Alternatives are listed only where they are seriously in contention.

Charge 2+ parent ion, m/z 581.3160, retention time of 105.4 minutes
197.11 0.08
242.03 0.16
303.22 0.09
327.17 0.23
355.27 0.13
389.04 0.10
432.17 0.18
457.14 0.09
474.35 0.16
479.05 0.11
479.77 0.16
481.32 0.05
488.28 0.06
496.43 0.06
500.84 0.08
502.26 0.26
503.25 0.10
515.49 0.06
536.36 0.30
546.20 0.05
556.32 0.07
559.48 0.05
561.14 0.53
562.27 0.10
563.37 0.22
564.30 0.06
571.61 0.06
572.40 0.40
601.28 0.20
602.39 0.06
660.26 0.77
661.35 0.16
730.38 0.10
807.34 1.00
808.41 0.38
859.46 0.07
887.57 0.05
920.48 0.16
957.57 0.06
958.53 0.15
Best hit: LGALFVEEQR
Reliability: 99%
Precursor error: -1.3 ppm
Cleavages seen: 7 of 9
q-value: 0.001
Observed mass: 1160.617 Da
Annotated peaks:
197.11 0.08 <n/a>
242.03 0.16 <b3>
303.22 0.09 <y2>
327.17 0.23 <a4>
355.27 0.13 <b4>
389.04 0.10 <n/a>
432.17 0.18 <y3>
457.14 0.09 <n/a>
474.35 0.16 <n/a>
479.05 0.11 <n/a>
479.77 0.16 <n/a>
481.32 0.05 <n/a>
488.28 0.06 <n/a>
496.43 0.06 <y8++>
500.84 0.08 <n/a>
502.26 0.26 <b5>
503.25 0.10 <b5 isotope>
515.49 0.06 <n/a>
536.36 0.30 <n/a>
546.20 0.05 <n/a>
556.32 0.07 <n/a>
559.48 0.05 <n/a>
561.14 0.53 <y4>
562.27 0.10 <y4 isotope>
563.37 0.22 <n/a>
564.30 0.06 <n/a>
571.61 0.06 <n/a>
572.40 0.40 <prec-H2O++>
601.28 0.20 <b6>
602.39 0.06 <b6 isotope>
660.26 0.77 <y5>
661.35 0.16 <y5 isotope>
730.38 0.10 <b7>
807.34 1.00 <y6>
808.41 0.38 <y6 isotope>
859.46 0.07 <b8>
887.57 0.05 <n/a>
920.48 0.16 <y7>
957.57 0.06 <n/a>
958.53 0.15 <n/a>

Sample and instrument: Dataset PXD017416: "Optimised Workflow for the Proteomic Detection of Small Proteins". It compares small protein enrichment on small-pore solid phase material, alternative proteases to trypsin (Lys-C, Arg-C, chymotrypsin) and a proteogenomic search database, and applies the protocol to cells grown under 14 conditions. The sample: organism: Bacillus subtilis; strain: 168 trp+; material: cells; extract: Arg-C digest; method: LTQ Orbitrap Elite, CID. Peptides were generated by digestion with trypsin. Peptide fragmentation: CID. Fragments were measured at unit resolution, so match them within 0.5 m/z.